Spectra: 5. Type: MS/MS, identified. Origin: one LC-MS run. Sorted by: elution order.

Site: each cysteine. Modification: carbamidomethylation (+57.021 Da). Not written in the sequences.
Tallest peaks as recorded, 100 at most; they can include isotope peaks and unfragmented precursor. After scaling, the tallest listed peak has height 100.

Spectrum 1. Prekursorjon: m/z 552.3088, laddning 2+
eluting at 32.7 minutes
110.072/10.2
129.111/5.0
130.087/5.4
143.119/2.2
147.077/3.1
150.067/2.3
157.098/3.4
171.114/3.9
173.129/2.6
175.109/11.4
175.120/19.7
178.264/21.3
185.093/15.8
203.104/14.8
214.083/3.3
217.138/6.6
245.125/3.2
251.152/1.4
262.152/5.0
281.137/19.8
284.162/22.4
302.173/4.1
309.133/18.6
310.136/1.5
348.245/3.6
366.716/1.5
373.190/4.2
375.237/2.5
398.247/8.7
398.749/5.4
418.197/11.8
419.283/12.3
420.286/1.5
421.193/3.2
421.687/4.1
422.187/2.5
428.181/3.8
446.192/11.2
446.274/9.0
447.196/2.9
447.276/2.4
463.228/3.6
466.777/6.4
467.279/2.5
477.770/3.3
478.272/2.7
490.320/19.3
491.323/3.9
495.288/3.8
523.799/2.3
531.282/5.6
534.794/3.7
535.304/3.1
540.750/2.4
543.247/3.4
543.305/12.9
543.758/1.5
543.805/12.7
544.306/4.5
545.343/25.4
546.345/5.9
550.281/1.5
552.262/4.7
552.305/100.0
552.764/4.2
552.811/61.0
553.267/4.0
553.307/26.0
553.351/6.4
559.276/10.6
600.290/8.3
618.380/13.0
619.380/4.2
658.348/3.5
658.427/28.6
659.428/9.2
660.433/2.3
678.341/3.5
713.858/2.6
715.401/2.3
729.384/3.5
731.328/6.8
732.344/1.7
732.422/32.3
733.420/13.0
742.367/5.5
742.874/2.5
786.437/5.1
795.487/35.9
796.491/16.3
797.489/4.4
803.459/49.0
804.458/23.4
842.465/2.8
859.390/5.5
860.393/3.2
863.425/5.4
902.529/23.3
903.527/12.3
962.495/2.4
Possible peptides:
  GGGHHIVAISR 99%
Chemical formula: C47H78N18O13
Assigned peaks:
m/z 795.49: y7
m/z 658.43: y6
m/z 545.34: y5
m/z 281.14: a4
m/z 175.12: y1
m/z 309.13: b4
m/z 796.49: y7 isotope
m/z 543.31: parent-H2O 2+
m/z 543.81: parent-H2O 2+ isotope
m/z 418.20: a5
m/z 446.19: b5
m/z 559.28: b6
m/z 110.07: Imm-H
m/z 659.43: y6 isotope
m/z 446.27: y4
m/z 398.25: y7 2+
m/z 466.78: y8 2+
m/z 546.35: y5 isotope
m/z 531.28: a6
m/z 398.75: y7 2+ isotope
m/z 262.15: y2
m/z 544.31: parent-H2O 2+ 2nd isotope
m/z 797.49: y7 2nd isotope
m/z 495.29: y9 2+
m/z 428.18: b5-H2O
m/z 658.35: b7
m/z 729.38: b8
m/z 245.13: y2-NH3
m/z 447.20: b5 isotope
m/z 842.47: b9
m/z 375.24: y3
m/z 467.28: y8 2+ isotope
m/z 447.28: y4 isotope
m/z 660.43: y6 2nd isotope
m/z 523.80: y10 2+
m/z 310.14: b4 isotope

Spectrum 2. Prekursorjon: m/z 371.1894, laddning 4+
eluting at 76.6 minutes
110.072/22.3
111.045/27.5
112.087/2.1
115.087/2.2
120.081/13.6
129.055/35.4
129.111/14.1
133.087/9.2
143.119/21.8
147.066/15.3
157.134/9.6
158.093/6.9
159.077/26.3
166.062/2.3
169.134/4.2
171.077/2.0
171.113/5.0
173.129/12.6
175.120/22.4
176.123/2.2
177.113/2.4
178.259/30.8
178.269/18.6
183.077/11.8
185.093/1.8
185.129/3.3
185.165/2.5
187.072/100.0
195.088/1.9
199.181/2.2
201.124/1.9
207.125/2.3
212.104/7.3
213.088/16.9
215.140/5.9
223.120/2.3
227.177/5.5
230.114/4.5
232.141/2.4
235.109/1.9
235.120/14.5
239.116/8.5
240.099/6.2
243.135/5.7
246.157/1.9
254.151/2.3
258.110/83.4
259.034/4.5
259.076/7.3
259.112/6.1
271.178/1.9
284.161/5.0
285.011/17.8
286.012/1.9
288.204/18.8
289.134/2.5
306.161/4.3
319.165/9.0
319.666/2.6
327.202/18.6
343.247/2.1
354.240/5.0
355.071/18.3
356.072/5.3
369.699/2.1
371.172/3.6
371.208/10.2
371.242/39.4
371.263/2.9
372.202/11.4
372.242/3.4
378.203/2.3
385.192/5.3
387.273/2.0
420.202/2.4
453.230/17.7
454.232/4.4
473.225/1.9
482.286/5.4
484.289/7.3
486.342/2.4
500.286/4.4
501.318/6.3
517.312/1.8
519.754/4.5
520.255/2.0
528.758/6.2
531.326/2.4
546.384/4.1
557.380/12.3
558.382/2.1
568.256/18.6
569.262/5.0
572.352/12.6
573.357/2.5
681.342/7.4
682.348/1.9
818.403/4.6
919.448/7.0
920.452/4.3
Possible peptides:
  QSLPHTHIDFMR 99%
Chemical formula: C65H100N20O18S
Assigned peaks:
m/z 175.12: y1
m/z 110.07: Imm-H
m/z 568.26: y4
m/z 453.23: y3
m/z 120.08: Imm-F
m/z 681.34: y5
m/z 919.45: y7
m/z 158.09: y1-NH3
m/z 528.76: y8 2+
m/z 385.19: y9 3+
m/z 569.26: y4 isotope
m/z 818.40: y6
m/z 519.75: y8-H2O 2+
m/z 454.23: y3 isotope
m/z 306.16: y2
m/z 920.45: y7 isotope
m/z 289.13: y2-NH3
m/z 176.12: y1 isotope
m/z 112.09: Imm-R-NH3
m/z 520.26: y8-H2O 2+ isotope
m/z 682.35: y5 isotope

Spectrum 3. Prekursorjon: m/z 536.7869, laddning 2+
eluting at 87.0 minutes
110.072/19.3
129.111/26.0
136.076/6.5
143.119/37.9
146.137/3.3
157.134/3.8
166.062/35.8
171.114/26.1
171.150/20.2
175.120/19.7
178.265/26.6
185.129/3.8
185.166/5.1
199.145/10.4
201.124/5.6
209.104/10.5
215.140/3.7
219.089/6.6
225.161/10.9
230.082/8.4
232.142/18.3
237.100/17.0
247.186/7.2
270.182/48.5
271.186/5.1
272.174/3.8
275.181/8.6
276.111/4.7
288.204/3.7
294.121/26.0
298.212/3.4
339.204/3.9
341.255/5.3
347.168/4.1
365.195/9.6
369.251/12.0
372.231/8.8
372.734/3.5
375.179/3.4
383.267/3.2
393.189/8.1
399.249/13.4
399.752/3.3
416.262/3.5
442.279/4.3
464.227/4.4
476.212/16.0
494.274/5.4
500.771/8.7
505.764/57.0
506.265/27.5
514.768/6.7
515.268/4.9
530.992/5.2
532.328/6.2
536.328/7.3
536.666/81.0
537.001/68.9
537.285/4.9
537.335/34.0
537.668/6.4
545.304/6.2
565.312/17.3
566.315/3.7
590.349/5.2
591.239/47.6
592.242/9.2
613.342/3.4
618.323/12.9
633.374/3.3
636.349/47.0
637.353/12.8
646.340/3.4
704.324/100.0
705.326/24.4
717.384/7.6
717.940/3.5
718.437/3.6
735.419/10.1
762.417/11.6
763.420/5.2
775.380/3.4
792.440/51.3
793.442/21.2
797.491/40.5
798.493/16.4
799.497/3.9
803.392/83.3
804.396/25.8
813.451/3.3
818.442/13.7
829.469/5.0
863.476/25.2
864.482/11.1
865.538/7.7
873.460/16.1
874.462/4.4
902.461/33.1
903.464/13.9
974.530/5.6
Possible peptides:
  GIVVLDEDGR 99%
Chemical formula: C45H77N13O17
Assigned peaks:
m/z 704.32: y6
m/z 803.39: y7
m/z 270.18: b3
m/z 591.24: y5
m/z 143.12: a2
m/z 902.46: y8
m/z 171.11: b2
m/z 804.40: y7 isotope
m/z 705.33: y6 isotope
m/z 175.12: y1
m/z 232.14: y2
m/z 476.21: y4
m/z 903.46: y8 isotope
m/z 369.25: b4
m/z 592.24: y5 isotope
m/z 341.26: a4
m/z 271.19: b3 isotope
m/z 347.17: y3

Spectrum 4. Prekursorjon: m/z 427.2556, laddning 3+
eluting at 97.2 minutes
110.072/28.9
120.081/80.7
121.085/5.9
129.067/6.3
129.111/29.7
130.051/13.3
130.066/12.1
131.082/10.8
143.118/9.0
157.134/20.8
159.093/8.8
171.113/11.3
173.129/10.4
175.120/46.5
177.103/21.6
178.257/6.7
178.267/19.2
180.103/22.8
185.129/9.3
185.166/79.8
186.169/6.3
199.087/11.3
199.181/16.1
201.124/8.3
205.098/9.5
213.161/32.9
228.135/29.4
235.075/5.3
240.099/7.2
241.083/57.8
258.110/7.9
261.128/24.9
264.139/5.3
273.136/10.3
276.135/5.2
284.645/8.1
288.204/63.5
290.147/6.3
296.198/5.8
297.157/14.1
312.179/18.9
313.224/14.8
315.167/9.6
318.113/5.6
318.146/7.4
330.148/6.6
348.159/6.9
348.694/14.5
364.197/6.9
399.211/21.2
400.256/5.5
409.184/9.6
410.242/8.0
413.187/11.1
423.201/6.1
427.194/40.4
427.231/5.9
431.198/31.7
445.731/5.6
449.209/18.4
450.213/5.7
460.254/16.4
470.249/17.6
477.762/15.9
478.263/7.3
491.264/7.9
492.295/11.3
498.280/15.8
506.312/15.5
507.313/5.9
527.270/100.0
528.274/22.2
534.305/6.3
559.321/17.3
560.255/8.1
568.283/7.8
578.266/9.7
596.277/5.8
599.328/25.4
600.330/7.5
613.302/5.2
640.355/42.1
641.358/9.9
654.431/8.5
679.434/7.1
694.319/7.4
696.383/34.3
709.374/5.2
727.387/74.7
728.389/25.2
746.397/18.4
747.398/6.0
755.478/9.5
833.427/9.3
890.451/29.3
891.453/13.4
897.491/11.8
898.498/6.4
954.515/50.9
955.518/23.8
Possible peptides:
  VLIGGLSLGGTHR 99%
Chemical formula: C56H98N18O16
Assigned peaks:
m/z 527.27: y5
m/z 185.17: a2
m/z 727.39: y7
m/z 954.52: y10
m/z 175.12: y1
m/z 640.36: y6
m/z 213.16: b2
m/z 228.14: int IGG
m/z 110.07: Imm-H
m/z 728.39: y7 isotope
m/z 955.52: y10 isotope
m/z 528.27: y5 isotope
m/z 312.18: y2
m/z 470.25: y4
m/z 477.76: y10 2+
m/z 897.49: y9
m/z 641.36: y6 isotope
m/z 315.17: int GGLS
m/z 478.26: y10 2+ isotope
m/z 364.20: y7 2+
m/z 898.50: y9 isotope
m/z 186.17: a2 isotope
m/z 534.31: y11 2+
m/z 264.14: y5 2+
m/z 709.37: y7-H2O
Looks chimeric with: LAGFGSFTVSHR (3+), giving b2 185.13, y3 399.21, y4 498.28, y5 599.33, y6 746.40, y7 833.43, y8 890.45

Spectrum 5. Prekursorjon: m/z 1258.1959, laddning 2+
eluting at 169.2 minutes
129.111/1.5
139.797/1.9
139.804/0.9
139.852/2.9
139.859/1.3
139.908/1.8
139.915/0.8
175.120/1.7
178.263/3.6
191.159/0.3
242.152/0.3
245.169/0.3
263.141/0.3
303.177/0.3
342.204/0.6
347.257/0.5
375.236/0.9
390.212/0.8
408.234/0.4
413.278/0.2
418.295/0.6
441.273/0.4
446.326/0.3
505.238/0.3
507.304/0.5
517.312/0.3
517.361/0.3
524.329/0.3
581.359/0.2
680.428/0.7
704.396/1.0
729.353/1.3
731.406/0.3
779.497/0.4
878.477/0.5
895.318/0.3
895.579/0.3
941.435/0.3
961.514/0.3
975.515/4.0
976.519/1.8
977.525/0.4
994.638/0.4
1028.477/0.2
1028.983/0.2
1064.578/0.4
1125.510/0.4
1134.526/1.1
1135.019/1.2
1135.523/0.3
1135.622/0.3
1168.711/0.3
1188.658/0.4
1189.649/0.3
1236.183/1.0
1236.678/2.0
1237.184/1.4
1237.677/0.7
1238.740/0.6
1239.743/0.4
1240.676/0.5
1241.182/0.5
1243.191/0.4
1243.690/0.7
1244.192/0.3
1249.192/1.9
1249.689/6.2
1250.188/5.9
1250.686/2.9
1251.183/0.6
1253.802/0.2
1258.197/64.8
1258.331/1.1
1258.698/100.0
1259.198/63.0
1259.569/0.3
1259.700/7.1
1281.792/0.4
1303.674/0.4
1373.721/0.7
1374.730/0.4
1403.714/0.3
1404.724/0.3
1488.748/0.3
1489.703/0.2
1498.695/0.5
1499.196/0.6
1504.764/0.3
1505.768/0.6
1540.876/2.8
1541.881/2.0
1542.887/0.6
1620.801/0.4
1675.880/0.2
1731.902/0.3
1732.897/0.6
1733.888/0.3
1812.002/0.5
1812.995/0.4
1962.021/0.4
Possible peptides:
  RVVVTGLGIVSSIGSDAAEVTESLR 90%
Chemical formula: C107H187N31O38
Assigned peaks:
m/z 1258.70: parent 2+ isotope
m/z 1258.20: parent 2+
m/z 1259.20: parent 2+ 2nd isotope
m/z 1259.70: parent 2+ 3rd isotope
m/z 1249.69: parent-NH3 2+
m/z 1250.19: parent-NH3 2+ isotope
m/z 975.52: y9
m/z 1250.69: parent-NH3 2+ 2nd isotope
m/z 1540.88: b16
m/z 1541.88: b16 isotope
m/z 1249.19: parent-H2O 2+
m/z 976.52: y9 isotope
m/z 175.12: y1
m/z 129.11: a1
m/z 704.40: y6
m/z 375.24: y3
m/z 1251.18: parent-NH3 2+ 3rd isotope
m/z 1542.89: b16 2nd isotope
m/z 1812.00: b19
m/z 994.64: b10
m/z 977.53: y9 2nd isotope
m/z 1813.00: b19 isotope
m/z 1281.79: b13
m/z 1620.80: y16
m/z 895.58: b9
m/z 1168.71: b12
m/z 1253.80: a13

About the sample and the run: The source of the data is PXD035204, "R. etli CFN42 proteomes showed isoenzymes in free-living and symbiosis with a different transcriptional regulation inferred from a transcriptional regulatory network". In terms of species, the sample is from Rhizobium etli CFN 42. Comparative proteomics of Rhizobium etli CFN42 grown free-living for 6 h in ammonium-succinate minimal medium versus bacteroids isolated from Phaseolus vulgaris nodules at 18 days post-inoculation. Protein profiles were used to identify condition-specific isoenzymes and to infer transcriptional regulatory networks for each state. Sample conditions: strain: CFN42; material: bacteroids from root nodules; setting: symbiosis with Phaseolus vulgaris; time: 18 days post-inoculation. For digestion, trypsin was used. For these measurements the instrument was LTQ and fragmentation was done by HCD.